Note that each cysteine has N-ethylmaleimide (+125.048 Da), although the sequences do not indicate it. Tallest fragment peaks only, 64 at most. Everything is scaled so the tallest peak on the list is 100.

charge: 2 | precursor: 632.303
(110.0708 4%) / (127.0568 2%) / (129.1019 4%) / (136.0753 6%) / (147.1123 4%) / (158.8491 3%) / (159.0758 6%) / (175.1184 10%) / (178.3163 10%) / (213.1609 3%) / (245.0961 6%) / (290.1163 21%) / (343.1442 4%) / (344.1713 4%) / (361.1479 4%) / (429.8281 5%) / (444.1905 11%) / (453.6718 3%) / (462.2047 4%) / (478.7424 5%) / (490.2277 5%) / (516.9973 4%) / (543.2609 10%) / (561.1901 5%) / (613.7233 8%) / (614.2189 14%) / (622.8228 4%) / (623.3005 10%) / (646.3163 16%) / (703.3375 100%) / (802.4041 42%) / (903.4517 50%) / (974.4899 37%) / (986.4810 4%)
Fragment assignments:
- 175.12: y1
- 490.23: y4
- 646.32: y6
- 703.34: y7
- 802.40: y8
- 903.45: y9
- 974.49: y10
- 159.08: b2
- 290.12: b3
- 361.15: b4
- 462.20: b5
- 478.74: y10-H2O^2
- 343.14: b4-H2O
- 444.19: b5-H2O
- 543.26: b6-H2O
- 623.30: p-H2O^2
Rank 1: TGMATVGGVEGER, probability 99%
Calculated monoisotopic mass: 1262.5925 Da; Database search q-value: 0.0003; Neutral mass: 1262.591 Da; Residues whose order the peaks leave open: T1-G2, G8-V9, E10-E12

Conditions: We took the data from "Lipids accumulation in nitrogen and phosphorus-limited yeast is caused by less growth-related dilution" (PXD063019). Species in the dataset: Yarrowia lipolytica and Rhodotorula toruloides. Sample conditions: strain: IFO0880; material: cells; method: label-free data-dependent acquisition, Orbitrap Fusion Lumos. Digestion: trypsin. Fragmentation was carried out by HCD.